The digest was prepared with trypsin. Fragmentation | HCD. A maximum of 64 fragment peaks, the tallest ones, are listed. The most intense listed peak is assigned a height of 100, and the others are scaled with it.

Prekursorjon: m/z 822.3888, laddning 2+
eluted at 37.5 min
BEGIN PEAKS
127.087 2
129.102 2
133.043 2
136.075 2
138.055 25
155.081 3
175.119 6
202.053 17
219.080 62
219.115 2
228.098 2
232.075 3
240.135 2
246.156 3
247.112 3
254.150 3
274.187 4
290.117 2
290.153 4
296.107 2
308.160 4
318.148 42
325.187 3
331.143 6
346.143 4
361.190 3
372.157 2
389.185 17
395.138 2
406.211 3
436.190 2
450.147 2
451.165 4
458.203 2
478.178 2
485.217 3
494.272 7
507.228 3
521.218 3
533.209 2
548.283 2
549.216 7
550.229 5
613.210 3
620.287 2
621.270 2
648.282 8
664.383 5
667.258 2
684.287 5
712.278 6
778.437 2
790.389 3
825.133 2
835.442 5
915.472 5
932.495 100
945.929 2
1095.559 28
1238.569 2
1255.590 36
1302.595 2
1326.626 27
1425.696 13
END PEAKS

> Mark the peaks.
175.12 -> y1 +R; 274.19 -> y2 +V; 494.27 -> y4 +GY; 664.38 -> y6 +GL; 835.44 -> y8 +GN; 932.50 -> y9 +P; 1095.56 -> y10 +Y; 548.28 -> y10^2+; 1255.59 -> y11 +C[+57.0215]; 1326.63 -> y12 +A; 1425.70 -> y13 +V; 219.08 -> b2 +AM[+15.9949]; 318.15 -> b3 +V; 389.19 -> b4 +A; 549.22 -> b5 +C[+57.0215]; 712.28 -> b6 +Y; 915.47 -> y9-NH3; 1238.57 -> y11-NH3; 155.08 -> b2-CH4SO; 254.15 -> b3-CH4SO; 325.19 -> b4-CH4SO; 485.22 -> b5-CH4SO; 648.28 -> b6-CH4SO; 290.15 -> a3; 361.19 -> a4; 521.22 -> a5; 684.29 -> a6; 790.39 -> prec-CH4SO^2+; 219.12 -> int. M[+15.9949]V-CO; 232.08 -> int. AC[+57.0215]; 247.11 -> int. M[+15.9949]V; 331.14 -> int. VAC[+57.0215]; 395.14 -> int. AC[+57.0215]Y; 478.18 -> int. M[+15.9949]VAC[+57.0215]; 133.04 -> immonium C(cam); 136.08 -> immonium Y

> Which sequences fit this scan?
  AM[+15.9949]VAC[+57.0215]YPGNGLGYVR (confidence 0.99)

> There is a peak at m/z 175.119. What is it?
For m/z 175.119, the assignment is y1: the last residue (R), charge 1+.

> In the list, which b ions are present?
b2, b3, b4, b5 and b6.

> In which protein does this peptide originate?
Prolyl hydroxylase EGLN2 (EGLN2, Q96KS0), residues 282 to 296.

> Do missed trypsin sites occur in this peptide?
Missed sites: 0.